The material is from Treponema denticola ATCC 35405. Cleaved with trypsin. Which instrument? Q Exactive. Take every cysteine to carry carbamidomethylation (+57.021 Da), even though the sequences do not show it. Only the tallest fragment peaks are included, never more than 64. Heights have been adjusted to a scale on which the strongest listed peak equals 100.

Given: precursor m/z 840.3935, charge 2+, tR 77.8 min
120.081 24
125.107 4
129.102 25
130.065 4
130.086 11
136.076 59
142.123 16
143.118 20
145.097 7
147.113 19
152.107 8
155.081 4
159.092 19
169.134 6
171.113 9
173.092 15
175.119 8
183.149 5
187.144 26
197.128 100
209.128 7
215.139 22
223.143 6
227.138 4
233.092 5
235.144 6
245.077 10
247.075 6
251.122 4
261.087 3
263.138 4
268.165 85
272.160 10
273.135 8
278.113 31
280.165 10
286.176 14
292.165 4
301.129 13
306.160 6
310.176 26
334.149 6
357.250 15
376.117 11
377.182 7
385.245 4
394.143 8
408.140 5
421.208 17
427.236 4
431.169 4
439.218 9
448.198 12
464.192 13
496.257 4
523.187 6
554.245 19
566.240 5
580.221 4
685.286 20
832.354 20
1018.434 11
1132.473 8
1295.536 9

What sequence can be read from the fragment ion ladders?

Precursor m/z = 840.3935, charge = 2+, neutral mass = 1678.772 Da.

Take water plus a proton (19.018) as the start and read the y series from the C-terminus:
y1 147.113: +128.095 = K
y2 310.176: +163.063 = Y
y3 439.218: +129.042 = E
y4 554.245: +115.027 = D
y5 685.286: +131.041 = M
y6 832.354: +147.068 = F
y7 1018.434: +186.080 = W
y8 1132.473: +114.039 = N
y9 1295.536: +163.063 = Y
The gap from the last y ion to the whole peptide (MH+) is 384.24, which corresponds to a gap, left open

b series, N-terminal end first, starting from the mass of a proton (1.007):
b2 215.139: +214.132 = a gap (could be L/I + T, in either order)
b3 286.176: +71.037 = A
b4 385.245: +99.069 = V

Partial sequence: <gap 214.132>AVYNWFMDEYK.

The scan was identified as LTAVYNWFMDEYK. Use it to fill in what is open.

LT weighs 214.132, for the gap of 214.132.
Total: 1678.770 Da calculated, 1678.772 Da from the precursor.

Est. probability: 99%
Ions assigned: 147.113 = y1, 310.176 = y2, 439.218 = y3, 554.245 = y4, 685.286 = y5, 832.354 = y6, 1018.434 = y7, 1132.473 = y8, 1295.536 = y9, 215.139 = b2, 286.176 = b3, 385.245 = b4, 129.102 = y1-H2O, 130.086 = y1-NH3, 292.165 = y2-H2O, 421.208 = y3-H2O, 197.128 = b2-H2O, 268.165 = b3-H2O, 187.144 = a2, 357.250 = a4, 143.118 = AV-CO internal, 145.097 = TA-CO internal, 155.081 = TA-H2O internal, 171.113 = AV internal, 173.092 = TA internal, 235.144 = VY-CO internal, 245.077 = DE internal, 247.075 = MD internal, 263.138 = VY internal, 272.160 = TAV internal, 273.135 = NW-CO internal, 278.113 = YN internal, 301.129 = NW internal, 376.117 = MDE internal, 377.182 = VYN internal, 394.143 = FMD internal, 408.140 = DEY internal, 448.198 = NWF internal, 464.192 = YNW internal, 523.187 = FMDE internal, 580.221 = WFMD internal, 120.081 = imm(F), 136.076 = imm(Y), 159.092 = imm(W)